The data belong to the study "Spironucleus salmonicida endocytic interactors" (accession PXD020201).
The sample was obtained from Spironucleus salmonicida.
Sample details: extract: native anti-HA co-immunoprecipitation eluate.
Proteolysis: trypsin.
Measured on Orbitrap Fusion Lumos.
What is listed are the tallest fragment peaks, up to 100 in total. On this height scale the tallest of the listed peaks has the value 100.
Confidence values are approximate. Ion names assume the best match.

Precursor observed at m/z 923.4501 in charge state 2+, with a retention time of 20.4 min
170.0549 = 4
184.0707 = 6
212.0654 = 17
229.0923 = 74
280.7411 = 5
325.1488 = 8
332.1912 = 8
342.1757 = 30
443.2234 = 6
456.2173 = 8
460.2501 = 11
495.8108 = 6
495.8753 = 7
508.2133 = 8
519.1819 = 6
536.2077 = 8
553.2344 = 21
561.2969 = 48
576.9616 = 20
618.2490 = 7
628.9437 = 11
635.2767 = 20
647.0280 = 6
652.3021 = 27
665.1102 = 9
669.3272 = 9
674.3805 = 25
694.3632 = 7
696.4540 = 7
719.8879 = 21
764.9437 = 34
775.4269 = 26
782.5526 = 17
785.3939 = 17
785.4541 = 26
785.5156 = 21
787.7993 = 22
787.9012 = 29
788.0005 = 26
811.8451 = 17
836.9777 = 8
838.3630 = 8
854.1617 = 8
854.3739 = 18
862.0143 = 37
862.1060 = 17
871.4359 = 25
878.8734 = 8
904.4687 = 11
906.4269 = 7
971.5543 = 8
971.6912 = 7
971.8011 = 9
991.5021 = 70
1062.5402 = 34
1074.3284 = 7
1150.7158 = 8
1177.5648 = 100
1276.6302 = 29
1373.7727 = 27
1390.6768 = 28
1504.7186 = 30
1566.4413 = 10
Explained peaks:
332.1912	y3
460.2501	y4
561.2969	y5
674.3805	y6
775.4269	y7
904.4687	y8
991.5021	y9
1062.5402	y10
1177.5648	y11
1276.6302	y12
1390.6768	y13
1504.7186	y14
229.0923	b2
342.1757	b3
456.2173	b4
669.3272	b6
443.2234	y4-NH3
212.0654	b2-NH3
325.1488	b3-NH3
553.2344	b5-NH3
652.3021	b6-NH3
838.3630	b8-NH3
Likeliest peptide: NNLNNVDASETLTQNAK - 0.99
Modified residues: none
Elemental formula: C74H124N24O31
Calculated monoisotopic mass: 1844.8864 Da
Matched intensity: 52%
Source protein: Intraflagellar transport protein 140 (SS50377_13118, V6LQJ6)
Protein positions: 1486-1502